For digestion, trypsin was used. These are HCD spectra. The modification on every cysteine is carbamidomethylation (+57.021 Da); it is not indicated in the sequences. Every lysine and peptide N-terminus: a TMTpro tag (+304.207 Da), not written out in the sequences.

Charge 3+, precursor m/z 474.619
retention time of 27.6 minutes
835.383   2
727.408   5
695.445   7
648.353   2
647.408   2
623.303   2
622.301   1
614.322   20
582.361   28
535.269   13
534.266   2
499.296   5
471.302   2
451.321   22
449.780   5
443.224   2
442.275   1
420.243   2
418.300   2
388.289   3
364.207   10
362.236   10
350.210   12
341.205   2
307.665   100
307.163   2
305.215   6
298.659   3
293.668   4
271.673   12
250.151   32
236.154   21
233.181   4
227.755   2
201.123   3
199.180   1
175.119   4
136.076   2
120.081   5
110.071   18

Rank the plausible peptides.
  GHDLIMK, probability 99%

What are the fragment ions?
110.071 immonium H, 250.151 b_2(2+), 298.659 b_3-18(2+), 305.215 tag ion, 307.665 b_3(2+), 362.236 b_1, 364.207 b_4(2+), 451.321 y_1, 471.302 a_2, 499.296 b_2, 582.361 y_2, 614.322 b_3, 695.445 y_3, 727.408 b_4

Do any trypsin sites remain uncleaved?
Zero.

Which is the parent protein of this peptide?
DnaJ homolog subfamily A member 4 (DNAJA4, Q8WW22), residues 256 to 262.

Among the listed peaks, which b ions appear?
b1, b2, b3 and b4.

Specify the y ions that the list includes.
y1, y2 and y3.